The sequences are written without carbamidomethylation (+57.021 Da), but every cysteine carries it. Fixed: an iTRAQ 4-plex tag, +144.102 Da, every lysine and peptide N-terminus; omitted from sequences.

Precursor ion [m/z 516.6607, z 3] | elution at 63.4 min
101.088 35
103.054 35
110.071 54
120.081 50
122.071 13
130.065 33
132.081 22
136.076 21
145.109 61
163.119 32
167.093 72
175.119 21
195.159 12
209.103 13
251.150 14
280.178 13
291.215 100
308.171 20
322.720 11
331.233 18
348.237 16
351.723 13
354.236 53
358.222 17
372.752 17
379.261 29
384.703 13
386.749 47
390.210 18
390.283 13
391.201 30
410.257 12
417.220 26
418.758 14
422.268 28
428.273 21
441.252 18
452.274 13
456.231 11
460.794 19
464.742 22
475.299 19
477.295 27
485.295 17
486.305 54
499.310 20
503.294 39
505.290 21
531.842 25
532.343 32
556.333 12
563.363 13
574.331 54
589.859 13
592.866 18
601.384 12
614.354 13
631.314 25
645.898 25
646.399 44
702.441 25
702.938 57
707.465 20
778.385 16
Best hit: ILDLIESGKK (99%)
Modifications: only the fixed ones
Precursor mass error: -3.7 ppm
Stretches of unproven order: L2-D3, S7-K9
Peak annotations:
145.11 → whole tag
291.22 → y1
354.24 → y4++
418.76 → y5++
475.30 → y6++
486.31 → b3
531.84 → y7++
532.34 → y7++ 13C
645.90 → y9++
707.47 → y4

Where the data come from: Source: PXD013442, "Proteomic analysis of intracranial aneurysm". The material is from Homo sapiens. Protease used: trypsin. How were the spectra acquired? On LTQ Orbitrap, using HCD.